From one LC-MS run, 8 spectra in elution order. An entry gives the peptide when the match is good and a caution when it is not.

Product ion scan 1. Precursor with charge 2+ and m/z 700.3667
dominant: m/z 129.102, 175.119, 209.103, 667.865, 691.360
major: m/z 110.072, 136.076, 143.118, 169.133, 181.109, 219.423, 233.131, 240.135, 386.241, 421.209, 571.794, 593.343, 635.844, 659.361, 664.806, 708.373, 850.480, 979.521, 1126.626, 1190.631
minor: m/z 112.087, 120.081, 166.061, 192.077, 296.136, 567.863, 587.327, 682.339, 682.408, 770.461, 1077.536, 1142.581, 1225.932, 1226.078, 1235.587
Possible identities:
* EKYEK[+14.0157]DIAAYR [0.90]
PTMs: methylation on K5 | Explained intensity: 40% | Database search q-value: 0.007
Fragment matches:
y1 175.119
y5 593.343
y6 708.373
y7 850.480
y8 979.521
y9 1142.581
y9++ 571.794
y10++ 635.844
b3 421.209
b2-H2O 240.135
p-H2O++ 691.360
imm. R-NH3 112.087
imm. Y 136.076

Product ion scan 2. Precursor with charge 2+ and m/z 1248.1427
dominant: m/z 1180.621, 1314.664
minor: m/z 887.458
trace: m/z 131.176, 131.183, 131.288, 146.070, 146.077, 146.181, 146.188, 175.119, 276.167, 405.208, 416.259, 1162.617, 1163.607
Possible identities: no reliable match

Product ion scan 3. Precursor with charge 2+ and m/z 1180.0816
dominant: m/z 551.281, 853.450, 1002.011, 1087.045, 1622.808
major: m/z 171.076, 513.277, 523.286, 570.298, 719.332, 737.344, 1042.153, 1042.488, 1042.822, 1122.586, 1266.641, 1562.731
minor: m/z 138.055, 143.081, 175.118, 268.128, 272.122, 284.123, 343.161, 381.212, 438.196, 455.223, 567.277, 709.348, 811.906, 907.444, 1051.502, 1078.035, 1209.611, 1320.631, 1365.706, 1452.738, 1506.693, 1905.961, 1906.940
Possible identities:
* GEP[+15.9949]GPP[+15.9949]GLP[+15.9949]GSVGSP[+15.9949]GVP[+15.9949]GIGPP[+15.9949]GAR [0.70]
* something unlisted [0.30]
Fragment matches:
y1 175.118
y5 513.277
y6 570.298
y9 853.450
y12 1122.586
y13 1209.611
y14 1266.641
y15 1365.706
y16 1452.738
y18 1622.808
y18++ 811.906
y21 1905.961
y22++ 1002.011
y24++ 1087.045
b8 737.344
b17 1506.693
y24-H2O++ 1078.035
b8-H2O 719.332
a3 272.122
a8 709.348
internal P[+15.9949]G-CO 143.081
internal P[+15.9949]G 171.076
internal P[+15.9949]GP 268.128
internal PP[+15.9949]GL 381.212
internal P[+15.9949]GPP[+15.9949]G 438.196
internal P[+15.9949]GPP[+15.9949]GL 551.281

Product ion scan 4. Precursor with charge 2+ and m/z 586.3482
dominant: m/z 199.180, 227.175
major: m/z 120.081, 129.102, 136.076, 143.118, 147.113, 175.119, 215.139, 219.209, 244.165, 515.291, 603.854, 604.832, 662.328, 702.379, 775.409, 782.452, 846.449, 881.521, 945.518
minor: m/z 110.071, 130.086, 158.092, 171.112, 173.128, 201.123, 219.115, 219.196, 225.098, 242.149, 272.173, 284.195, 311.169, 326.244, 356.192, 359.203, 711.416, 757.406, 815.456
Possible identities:
* LIVALM[+15.9949]K[+27.9949]PSR [0.90]
PTMs: oxidation on M6 and formylation on K7 | Explained intensity: 56% | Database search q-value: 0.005
Fragment matches:
y1 175.119
y3 359.203
y4 515.291
y5 662.328
y6 775.409
y7 846.449
y8 945.518
b2 227.175
b3 326.244
y1-NH3 158.092
y6-CH4SO 711.416
y6-H2O 757.406
y7-CH4SO 782.452
y8-CH4SO 881.521
a2 199.180
internal VA-CO 143.118
internal VA 171.112
internal IVA 284.195

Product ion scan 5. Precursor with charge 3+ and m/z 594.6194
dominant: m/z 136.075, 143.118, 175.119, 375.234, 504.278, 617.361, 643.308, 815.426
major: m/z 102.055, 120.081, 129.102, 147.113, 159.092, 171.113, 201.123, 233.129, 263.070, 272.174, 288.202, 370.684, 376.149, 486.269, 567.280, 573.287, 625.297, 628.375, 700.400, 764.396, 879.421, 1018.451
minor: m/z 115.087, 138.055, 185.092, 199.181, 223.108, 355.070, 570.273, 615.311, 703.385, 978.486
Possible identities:
* YK[+14.0157]SYSPYDM[+15.9949]LESIR [0.85]
* something unlisted [0.15]
PTMs: methylation on K2 and oxidation on M9 | Explained intensity: 70% | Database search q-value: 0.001
Fragment matches:
y1 175.119
y2 288.202
y3 375.234
y4 504.278
y5 617.361
y6 764.396
y7 879.421
y9++ 570.273
b5 643.308
b6++ 370.684
b8 1018.451
y4-H2O 486.269
y6-CH4SO 700.400
y7-CH4SO 815.426
y8-CH4SO 978.486
b5-H2O 625.297
a5 615.311
p-CH4SO+++ 573.287
internal SP 185.092
internal SI 201.123
internal DM[+15.9949] 263.070
internal PYD 376.149
imm. E 102.055
imm. Y 136.075

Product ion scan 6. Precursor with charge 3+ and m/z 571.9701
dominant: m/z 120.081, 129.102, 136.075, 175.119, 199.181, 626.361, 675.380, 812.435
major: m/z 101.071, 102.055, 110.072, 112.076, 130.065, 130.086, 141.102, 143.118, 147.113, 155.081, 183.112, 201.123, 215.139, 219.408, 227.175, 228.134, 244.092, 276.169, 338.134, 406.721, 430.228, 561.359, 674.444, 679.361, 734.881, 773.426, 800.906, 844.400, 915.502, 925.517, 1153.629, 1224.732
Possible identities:
* INEGFDLLHSGK[+27.9949]SIR [0.80]
* something unlisted [0.20]
Fragment matches:
y1 175.119
y6 675.380
y7 812.435
y7++ 406.721
y8 925.517
y10 1153.629
y12++ 679.361
y14++ 800.906
b2 228.134
y13-H2O++ 734.881
imm. E 102.055
imm. H 110.072
imm. F 120.081

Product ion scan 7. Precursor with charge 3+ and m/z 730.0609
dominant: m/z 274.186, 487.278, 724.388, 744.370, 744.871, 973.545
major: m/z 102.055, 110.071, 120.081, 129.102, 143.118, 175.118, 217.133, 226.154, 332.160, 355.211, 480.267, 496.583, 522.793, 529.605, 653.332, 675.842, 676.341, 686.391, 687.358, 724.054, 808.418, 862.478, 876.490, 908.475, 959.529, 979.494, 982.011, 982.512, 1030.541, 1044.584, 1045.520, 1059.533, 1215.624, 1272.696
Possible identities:
* KPFSIEDVEVAPPK[+14.0157]AYEVR [0.70]
* KPFSIEDVEVAPPKAYE[+14.0157]VR [0.15]
* something unlisted [0.15]
Same sequence; the site is what is uncertain.
Fragment matches (first sequence):
y1 175.118
y2 274.186
y7 876.490
y8 973.545
y8++ 487.278
y9 1044.584
y9++ 522.793
y11 1272.696
y12++ 686.391
y14++ 808.418
y16++ 908.475
y17++ 982.011
y18++ 1030.541
y18+++ 687.358
b2 226.154
b9 1045.520
b11 1215.624
b3-H2O 355.211
p-H2O+++ 724.054
p-NH3+++ 724.388
internal PFS 332.160
imm. E 102.055
imm. F 120.081
y17++ iso1 982.512

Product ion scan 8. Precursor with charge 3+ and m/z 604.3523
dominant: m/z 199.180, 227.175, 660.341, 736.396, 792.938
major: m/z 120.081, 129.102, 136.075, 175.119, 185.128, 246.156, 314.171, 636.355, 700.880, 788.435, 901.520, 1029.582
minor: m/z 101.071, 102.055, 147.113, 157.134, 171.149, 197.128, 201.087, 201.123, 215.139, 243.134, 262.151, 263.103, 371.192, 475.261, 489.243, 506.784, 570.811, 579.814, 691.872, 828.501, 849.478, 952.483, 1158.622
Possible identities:
* ILLAELEQLKGQGK[+27.9949]SR [0.80]
* something unlisted [0.20]
Fragment matches:
y1 175.119
y2 262.151
y4 475.261
y6 660.341
y7 788.435
y8 901.520
y9 1029.582
y10 1158.622
y10++ 579.814
y11++ 636.355
y12++ 700.880
y13++ 736.396
y14++ 792.938
y15++ 849.478
b2 227.175
y9-NH3++ 506.784
y10-H2O++ 570.811
y12-H2O++ 691.872
a2 199.180
internal LA-CO 157.134
internal LA 185.128
internal AE 201.087
internal EL-CO 215.139
internal EL 243.134
internal LAE 314.171
internal LEQ 371.192
imm. Q 101.071
imm. E 102.055

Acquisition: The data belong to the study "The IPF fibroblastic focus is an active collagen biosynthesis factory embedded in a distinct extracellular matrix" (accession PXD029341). Origin (species): Homo sapiens. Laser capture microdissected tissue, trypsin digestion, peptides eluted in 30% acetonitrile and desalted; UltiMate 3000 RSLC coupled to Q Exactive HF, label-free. The protease used was trypsin. Instrument and fragmentation method: Q Exactive HF, HCD.